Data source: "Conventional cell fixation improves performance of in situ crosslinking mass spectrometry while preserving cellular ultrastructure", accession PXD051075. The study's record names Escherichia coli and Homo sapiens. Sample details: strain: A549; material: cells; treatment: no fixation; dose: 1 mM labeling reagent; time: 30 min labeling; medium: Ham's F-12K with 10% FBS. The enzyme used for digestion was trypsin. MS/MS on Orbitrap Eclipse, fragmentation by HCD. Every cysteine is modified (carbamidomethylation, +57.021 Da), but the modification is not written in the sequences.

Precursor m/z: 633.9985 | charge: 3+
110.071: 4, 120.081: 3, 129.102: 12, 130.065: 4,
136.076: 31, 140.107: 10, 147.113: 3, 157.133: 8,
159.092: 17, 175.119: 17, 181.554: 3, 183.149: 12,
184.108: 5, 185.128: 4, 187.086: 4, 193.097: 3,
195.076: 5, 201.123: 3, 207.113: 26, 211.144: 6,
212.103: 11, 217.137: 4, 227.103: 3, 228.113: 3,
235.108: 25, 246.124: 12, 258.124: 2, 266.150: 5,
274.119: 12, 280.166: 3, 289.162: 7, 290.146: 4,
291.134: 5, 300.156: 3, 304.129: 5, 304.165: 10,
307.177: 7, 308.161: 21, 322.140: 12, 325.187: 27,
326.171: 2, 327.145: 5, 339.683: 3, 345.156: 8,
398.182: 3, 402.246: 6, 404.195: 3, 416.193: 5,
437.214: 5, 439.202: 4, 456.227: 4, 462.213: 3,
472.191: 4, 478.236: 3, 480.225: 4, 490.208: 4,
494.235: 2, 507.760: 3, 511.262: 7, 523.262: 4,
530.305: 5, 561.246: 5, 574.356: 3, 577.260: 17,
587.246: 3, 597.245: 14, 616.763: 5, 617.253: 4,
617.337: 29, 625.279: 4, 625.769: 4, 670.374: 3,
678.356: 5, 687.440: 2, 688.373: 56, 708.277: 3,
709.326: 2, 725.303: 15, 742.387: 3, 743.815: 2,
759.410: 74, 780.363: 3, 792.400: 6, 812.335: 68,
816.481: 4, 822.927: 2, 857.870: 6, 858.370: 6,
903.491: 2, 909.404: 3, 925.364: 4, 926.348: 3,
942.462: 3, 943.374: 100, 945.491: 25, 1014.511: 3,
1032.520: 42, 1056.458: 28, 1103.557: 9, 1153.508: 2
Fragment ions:
147.113: y1 +K
574.356: y5
687.440: y6 +I
816.481: y7 +E
212.103: b4^2+
494.235: b5 +A
678.356: b6 +K(prop)
339.683: b6^2+
792.400: b7 +N
478.236: b8^2+ +Y
129.102: y1-H2O
110.071: imm. H
136.076: imm. Y
Match: HGVEAK(prop)NYEEIAKVEK (confidence 40%)
Neutral mass: 1898.974 Da